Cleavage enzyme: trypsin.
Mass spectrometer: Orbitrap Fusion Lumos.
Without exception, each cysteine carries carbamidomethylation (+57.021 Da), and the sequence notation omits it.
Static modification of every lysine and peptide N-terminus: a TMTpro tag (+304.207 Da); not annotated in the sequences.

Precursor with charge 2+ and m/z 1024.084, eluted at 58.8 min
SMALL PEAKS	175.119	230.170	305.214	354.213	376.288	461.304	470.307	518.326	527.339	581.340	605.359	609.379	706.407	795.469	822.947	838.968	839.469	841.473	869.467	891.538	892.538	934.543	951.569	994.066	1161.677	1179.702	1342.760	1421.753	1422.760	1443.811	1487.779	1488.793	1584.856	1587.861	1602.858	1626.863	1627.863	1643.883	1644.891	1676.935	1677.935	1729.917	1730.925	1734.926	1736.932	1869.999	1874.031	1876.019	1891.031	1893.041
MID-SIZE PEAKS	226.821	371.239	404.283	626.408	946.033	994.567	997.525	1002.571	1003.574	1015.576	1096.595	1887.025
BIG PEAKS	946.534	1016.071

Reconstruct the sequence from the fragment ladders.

Since the precursor at m/z 1024.084 has charge 2+, its neutral mass is 2046.153 Da.

y ions, from the C-terminus, starting at water plus a proton (19.018):
y1 175.119: +156.101 = R
y3 371.239: +196.120 = possibly P + V
y4 527.339: +156.100 = R
y5 626.408: +99.069 = V
y 951.569: +325.161 = a stretch that the mass alone does not identify
y 1643.883: +692.314 = a stretch that the mass alone does not identify
Spacing between the final y ion and MH+: 403.28 = V with the terminal +304.21

Start at 1.007 (a proton) and follow the b series from the N-terminus:
b1 404.283: +403.276 = V with the terminal +304.21
b2 461.304: +57.021 = G
b3 518.326: +57.022 = G
b4 605.359: +87.033 = S
b5 706.407: +101.048 = T
b6 869.467: +163.060 = Y
b7 997.525: +128.058 = Q
b8 1096.595: +99.070 = V
b 1421.753: +325.158 = a stretch that the mass alone does not identify
b 1676.935: +255.182 = possibly R + V
Step from the final b ion to the whole peptide (MH+ - H2O): 352.22 = a stretch that the mass alone does not identify

Together the steps give VGGSTYQV(325.158 Da)VR(196.120 Da)R, with each open stretch written as its mass.

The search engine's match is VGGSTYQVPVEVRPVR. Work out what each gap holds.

- PVE: calculated 325.164, observed 325.158
- PV: calculated 196.121, observed 196.120
The whole peptide comes to 2046.155 Da, against 2046.153 measured.

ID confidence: confident
Fragment ions: {"y1": 175.119, "intact tag": 305.214, "y3-NH3": 354.213, "y3": 371.239, "a1": 376.288, "b1": 404.283, "b2": 461.304, "b3": 518.326, "y4": 527.339, "y10-NH3(2+)": 581.340, "b4": 605.359, "y5-NH3": 609.379, "y5": 626.408, "b5": 706.407, "b13(2+)": 838.968, "a6": 841.473, "b6": 869.467, "y8-NH3": 934.543, "y8": 951.569, "b7": 997.525, "precursor-NH3(2+)": 1015.576, "b8": 1096.595, "y10-NH3": 1161.677, "b11": 1421.753, "b11+i": 1422.760, "y15-NH3": 1626.863, "y15-NH3+i": 1627.863, "y15": 1643.883, "b13": 1676.935, "b13+i": 1677.935}